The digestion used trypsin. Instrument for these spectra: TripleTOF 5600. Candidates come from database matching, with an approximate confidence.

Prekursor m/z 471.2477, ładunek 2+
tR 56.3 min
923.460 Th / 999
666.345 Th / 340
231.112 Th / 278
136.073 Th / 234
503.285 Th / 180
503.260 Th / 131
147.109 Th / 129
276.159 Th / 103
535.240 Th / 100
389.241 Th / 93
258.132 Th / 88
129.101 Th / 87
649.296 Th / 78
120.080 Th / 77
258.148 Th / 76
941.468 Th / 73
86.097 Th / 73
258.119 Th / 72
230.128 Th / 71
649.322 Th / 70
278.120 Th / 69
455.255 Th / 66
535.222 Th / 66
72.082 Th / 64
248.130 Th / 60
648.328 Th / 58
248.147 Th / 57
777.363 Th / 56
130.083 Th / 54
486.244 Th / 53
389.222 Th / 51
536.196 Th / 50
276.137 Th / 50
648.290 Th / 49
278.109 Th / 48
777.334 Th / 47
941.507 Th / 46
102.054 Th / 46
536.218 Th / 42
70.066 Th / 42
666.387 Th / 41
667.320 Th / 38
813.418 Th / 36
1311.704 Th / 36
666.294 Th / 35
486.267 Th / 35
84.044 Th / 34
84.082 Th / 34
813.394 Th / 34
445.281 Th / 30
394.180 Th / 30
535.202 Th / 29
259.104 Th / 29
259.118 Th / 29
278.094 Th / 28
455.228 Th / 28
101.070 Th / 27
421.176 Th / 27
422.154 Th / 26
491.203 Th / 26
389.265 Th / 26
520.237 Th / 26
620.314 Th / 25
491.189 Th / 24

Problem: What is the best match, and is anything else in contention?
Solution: QFYNLEK [high, 99%]

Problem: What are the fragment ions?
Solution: 84.04: immonium E-18, 84.08: immonium K-17, 86.10: immonium L/I, 101.07: a1, 102.05: immonium E, 120.08: immonium F, 129.10: y1-18, 130.08: y1-17, 136.07: immonium Y, 147.11: y1, 248.15: a2, 258.12: b2-18, 258.15: y2-18, 259.10: b2-17, 276.14: b2, 276.16: y2, 389.24: y3, 421.18: b3-18, 486.27: y4-17, 503.29: y4, 520.24: int. YNLE, 535.22: b4-18, 536.22: b4-17, 648.33: b5-18, 649.30: b5-17, 649.32: y5-17, 666.35: b5, 777.36: b6-18, 813.42: y6, 941.47: prec